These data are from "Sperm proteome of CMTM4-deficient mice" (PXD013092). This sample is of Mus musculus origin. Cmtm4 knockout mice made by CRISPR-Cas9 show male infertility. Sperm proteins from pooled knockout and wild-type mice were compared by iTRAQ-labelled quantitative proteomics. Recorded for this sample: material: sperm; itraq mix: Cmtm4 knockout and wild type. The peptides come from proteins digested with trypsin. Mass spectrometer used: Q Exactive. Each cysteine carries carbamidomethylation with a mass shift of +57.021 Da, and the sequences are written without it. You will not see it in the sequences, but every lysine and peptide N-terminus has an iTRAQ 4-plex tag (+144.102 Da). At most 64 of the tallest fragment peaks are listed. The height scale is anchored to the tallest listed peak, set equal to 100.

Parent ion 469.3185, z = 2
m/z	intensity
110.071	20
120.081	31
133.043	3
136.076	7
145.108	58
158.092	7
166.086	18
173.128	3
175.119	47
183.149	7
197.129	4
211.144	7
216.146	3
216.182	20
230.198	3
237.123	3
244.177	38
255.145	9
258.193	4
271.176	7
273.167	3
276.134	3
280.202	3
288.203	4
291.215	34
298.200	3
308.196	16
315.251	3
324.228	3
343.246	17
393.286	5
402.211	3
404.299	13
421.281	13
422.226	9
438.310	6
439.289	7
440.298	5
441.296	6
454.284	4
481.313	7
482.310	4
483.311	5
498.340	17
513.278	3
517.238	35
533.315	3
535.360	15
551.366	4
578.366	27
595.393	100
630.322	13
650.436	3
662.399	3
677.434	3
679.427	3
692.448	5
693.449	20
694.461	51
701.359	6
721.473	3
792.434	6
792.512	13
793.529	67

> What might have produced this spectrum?
VVPPILR
How sure: confident, 99%
Other possibilities: -

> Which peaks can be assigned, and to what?
whole tag: 145.108
y1-NH3: 158.092
y1: 175.119
internal-PI-CO: 183.149
internal-VP: 197.129
internal-PI: 211.144
a1: 216.182
b1: 244.177
y2-NH3: 271.176
y2: 288.203
y5++: 298.200
internal-PPI: 308.196
a2: 315.251
internal-PIL: 324.228
b2: 343.246
internal-PPIL: 421.281
b3: 440.298
y4-NH3: 481.313
y4: 498.340
y5-NH3: 578.366
y5: 595.393
b5: 650.436
y6-NH3: 677.434
y6: 694.461

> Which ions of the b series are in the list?
b1, b2, b3 and b5.

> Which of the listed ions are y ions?
y1, y2, y4, y5 and y6.